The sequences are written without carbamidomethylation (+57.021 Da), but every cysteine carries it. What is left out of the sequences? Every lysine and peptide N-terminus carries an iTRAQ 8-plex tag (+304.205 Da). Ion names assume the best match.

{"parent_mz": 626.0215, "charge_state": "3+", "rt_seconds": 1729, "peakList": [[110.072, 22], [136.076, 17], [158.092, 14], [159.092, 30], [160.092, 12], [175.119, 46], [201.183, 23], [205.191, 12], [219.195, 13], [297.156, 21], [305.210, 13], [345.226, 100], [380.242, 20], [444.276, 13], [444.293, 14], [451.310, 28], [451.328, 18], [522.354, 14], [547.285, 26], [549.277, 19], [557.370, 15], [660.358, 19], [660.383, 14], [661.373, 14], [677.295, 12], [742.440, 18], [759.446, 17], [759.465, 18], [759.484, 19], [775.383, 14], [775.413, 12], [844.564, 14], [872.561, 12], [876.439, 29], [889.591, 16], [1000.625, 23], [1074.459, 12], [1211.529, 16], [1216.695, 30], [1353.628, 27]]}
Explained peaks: 345.226 (y3), 175.119 (y1), 1216.695 (b8), 876.439 (y8), 547.285 (y5), 1000.625 (b6), 380.242 (b4(2+)), 759.484 (b4), 660.358 (y6), 742.440 (b4-NH3), 557.370 (b2-NH3), 158.092 (y1-NH3), 775.383 (y7), 844.564 (a5), 305.210 (intact tag), 872.561 (b5)
Leading candidate: RIANLQTDLSDGLR (confidence 0.99)
Formula: C72[13C]7H138N25[15N]O26
Precursor mass error: -2.9 ppm
Bond coverage: 8 of 13
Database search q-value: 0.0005
Taxon: Felis catus
Precursor neutral mass: 1875.043 Da
Residues the ladder does not order: R1-N4, S10-D11, G12-L13

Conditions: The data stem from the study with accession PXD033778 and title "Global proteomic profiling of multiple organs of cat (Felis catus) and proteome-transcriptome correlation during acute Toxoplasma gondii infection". Sample source (organism): Felis catus. The proteins had been digested by trypsin. Acquisition instrument: TripleTOF 5600.